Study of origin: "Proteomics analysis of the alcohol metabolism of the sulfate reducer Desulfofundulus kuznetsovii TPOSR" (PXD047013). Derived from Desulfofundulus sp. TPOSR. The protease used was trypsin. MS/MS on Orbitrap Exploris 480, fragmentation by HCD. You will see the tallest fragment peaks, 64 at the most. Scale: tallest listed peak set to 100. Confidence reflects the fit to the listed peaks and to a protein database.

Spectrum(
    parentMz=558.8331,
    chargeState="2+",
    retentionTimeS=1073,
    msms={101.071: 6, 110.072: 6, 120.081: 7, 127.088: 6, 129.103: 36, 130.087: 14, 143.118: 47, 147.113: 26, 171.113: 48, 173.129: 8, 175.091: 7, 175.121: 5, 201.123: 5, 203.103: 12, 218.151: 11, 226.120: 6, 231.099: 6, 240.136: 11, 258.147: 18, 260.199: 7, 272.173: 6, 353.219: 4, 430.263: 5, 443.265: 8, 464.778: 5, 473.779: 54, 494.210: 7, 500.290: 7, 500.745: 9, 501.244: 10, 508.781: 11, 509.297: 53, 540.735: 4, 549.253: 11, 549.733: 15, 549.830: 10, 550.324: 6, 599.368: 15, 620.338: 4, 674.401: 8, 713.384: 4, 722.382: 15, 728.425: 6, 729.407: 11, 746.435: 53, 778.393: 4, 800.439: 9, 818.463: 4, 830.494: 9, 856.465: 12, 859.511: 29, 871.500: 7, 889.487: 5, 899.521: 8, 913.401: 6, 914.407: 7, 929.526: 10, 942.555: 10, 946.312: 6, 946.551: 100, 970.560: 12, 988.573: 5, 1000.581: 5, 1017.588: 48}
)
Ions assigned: 946.551 y8; 473.779 y8++; 509.297 y9++; 746.435 y6; 1017.588 y9; 171.113 b2; 143.118 a2; 129.103 y1-H2O; 859.511 y7; 147.113 y1; 258.147 b3; 599.368 y5; 130.087 y1-NH3; 970.560 b9; 240.136 b3-H2O; 729.407 y6-NH3; 218.151 y2; 929.526 y8-NH3; 942.555 a9; 549.830 prec-H2O++; 674.401 b6; 899.521 b8; 443.265 y4; 500.290 b5-H2O; 120.081 immonium F; 226.120 PQ internal; 101.071 immonium Q; 550.324 prec-NH3++; 430.263 y7++; 464.778 y8-H2O++; 201.123 y2-NH3; 353.219 b4-H2O
Call: VASLFRPQAK
Posterior probability: 99%
Calculated monoisotopic mass: 1115.6451 Da; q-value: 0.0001; From protein: histidine kinase (SAMN02745219_00661, A0A1M6CFJ7); Location: 319-328